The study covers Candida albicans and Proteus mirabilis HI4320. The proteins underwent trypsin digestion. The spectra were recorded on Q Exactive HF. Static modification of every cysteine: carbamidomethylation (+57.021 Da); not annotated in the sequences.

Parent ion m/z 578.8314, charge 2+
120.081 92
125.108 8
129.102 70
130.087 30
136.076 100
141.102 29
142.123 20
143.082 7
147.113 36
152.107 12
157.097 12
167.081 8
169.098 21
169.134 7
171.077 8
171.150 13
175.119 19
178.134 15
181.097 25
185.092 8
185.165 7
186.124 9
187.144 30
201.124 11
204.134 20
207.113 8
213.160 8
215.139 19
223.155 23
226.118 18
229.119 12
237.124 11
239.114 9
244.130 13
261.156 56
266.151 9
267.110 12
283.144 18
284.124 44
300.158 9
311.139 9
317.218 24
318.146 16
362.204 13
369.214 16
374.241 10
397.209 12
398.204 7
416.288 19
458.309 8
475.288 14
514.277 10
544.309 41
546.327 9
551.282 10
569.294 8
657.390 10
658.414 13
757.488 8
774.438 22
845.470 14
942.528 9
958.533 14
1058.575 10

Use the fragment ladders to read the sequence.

Taking the precursor at m/z 578.8314 with its charge of 2+, we get a neutral mass of 1155.648 Da.

From a start of water plus a proton (19.018), the y ions read from the C-terminal end:
y1 147.113: +128.095 = K
y2 261.156: +114.043 = N
y3 374.241: +113.085 = L/I
y4 475.288: +101.047 = T
y5 546.327: +71.039 = A
y7 774.438: +228.111 = a mass that would fit D + L/I, or E + V, or M + P
y8 845.470: +71.032 = A
y9 942.528: +97.058 = P
Taking the last y ion from MH+ leaves 214.13 = a mass that would fit L/I + T

These singly charged ions give only part of the sequence: {214.13}PA{228.111}ATLNK. Any L could be I.

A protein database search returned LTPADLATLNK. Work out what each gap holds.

The gap of 214.13 is LT, calculated 214.132.
The gap of 228.111 is DL, calculated 228.111.
Peptide mass: 1155.650 Da (calculated).

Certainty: 99%
Fragment ions: 147.113 y1+ | 261.156 y2+ | 374.241 y3+ | 475.288 y4+ | 546.327 y5+ | 774.438 y7+ | 845.470 y8+ | 942.528 y9+ | 215.139 b2+ | 129.102 y1-H2O+ | 130.087 y1-NH3+ | 244.130 y2-NH3+ | 187.144 a2+ | 284.124 int. PAD | 300.158 int. ADL | 397.209 int. PADL | 569.294 int. PADLAT